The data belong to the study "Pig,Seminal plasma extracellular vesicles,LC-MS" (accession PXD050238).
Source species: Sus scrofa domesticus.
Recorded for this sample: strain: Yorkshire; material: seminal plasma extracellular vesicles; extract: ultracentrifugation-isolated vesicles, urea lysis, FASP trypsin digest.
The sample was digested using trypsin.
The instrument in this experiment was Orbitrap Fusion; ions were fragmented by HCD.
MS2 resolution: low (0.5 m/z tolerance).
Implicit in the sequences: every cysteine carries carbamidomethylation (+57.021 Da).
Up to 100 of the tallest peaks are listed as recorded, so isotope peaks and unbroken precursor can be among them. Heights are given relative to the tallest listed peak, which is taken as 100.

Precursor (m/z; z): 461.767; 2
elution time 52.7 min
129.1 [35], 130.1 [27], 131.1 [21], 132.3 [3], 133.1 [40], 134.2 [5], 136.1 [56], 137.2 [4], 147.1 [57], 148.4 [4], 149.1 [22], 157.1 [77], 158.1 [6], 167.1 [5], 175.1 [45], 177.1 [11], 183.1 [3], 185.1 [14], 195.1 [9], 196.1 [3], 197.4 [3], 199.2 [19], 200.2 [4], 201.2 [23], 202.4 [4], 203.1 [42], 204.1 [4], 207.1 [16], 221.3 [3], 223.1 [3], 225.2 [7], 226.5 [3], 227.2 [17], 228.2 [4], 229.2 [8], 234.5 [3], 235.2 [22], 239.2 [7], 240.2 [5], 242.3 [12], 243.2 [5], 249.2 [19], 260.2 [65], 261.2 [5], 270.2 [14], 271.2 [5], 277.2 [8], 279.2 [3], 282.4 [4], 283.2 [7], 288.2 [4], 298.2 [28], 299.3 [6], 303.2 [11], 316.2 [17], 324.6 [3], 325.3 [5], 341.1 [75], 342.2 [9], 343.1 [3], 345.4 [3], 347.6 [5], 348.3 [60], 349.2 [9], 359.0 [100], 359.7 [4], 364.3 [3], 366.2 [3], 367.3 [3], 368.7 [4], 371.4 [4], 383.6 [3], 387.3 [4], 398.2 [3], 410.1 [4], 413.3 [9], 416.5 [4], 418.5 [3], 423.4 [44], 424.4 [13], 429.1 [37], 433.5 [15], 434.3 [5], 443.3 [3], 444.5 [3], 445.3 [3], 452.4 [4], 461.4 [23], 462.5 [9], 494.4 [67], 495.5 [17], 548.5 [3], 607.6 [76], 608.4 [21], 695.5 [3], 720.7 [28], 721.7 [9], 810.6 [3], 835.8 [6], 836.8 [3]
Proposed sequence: SDILAYLK, 0.99
Calculated mass: 921.5171 Da | Matched intensity: 44% | Bonds covered: 6 of 7 | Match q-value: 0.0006
Labelled peaks:
- 607.6: y5
- 494.4: y4
- 260.2: y2
- 147.1: y1
- 136.1: Y immonium
- 175.1: a2
- 423.4: y3
- 203.1: b2
- 429.1: b4
- 129.1: y1-H2O
- 298.2: b3-H2O
- 720.7: y6
- 608.4: y5 isotope
- 316.2: b3
- 495.5: y4 isotope
- 185.1: b2-H2O
- 424.4: y3 isotope
- 242.3: y2-H2O
- 721.7: y6 isotope
- 288.2: a3